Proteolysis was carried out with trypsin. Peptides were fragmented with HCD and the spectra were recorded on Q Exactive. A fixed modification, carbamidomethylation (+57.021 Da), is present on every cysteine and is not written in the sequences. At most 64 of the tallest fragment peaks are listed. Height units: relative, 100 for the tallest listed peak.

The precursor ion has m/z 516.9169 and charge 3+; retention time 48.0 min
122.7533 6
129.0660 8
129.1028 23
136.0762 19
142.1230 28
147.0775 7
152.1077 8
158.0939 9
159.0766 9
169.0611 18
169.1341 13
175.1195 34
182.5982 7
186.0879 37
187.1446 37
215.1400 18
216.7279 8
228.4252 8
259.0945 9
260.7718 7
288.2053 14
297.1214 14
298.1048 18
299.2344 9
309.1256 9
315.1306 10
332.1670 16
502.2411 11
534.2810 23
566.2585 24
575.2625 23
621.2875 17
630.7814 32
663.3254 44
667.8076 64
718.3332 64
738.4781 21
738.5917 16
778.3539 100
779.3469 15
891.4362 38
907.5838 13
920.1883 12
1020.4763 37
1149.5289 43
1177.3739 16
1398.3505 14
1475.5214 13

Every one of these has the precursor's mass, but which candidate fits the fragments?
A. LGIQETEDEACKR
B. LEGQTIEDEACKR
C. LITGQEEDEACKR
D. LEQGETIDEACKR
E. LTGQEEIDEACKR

Answer: E

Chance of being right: 0.99
Fragment annotation:
| m/z | ion |
|---|---|
| 778.3539 | y6 |
| 667.8076 | y11++ |
| 718.3332 | y12++ |
| 663.3254 | y5 |
| 1149.5289 | y9 |
| 891.4362 | y7 |
| 186.0879 | int. GQ |
| 1020.4763 | y8 |
| 187.1446 | a2 |
| 175.1195 | y1 |
| 630.7814 | y10-NH3++ |
| 566.2585 | y9-H2O++ |
| 575.2625 | y9++ |
| 534.2810 | y4 |
| 215.1400 | b2 |
| 332.1670 | y5++ |
| 297.1214 | int. GQE-H2O |
| 315.1306 | int. GQE |
| 259.0945 | int. EE |
| 159.0766 | int. TG |
| 158.0939 | y1-NH3 |
| 152.1077 | y2++ |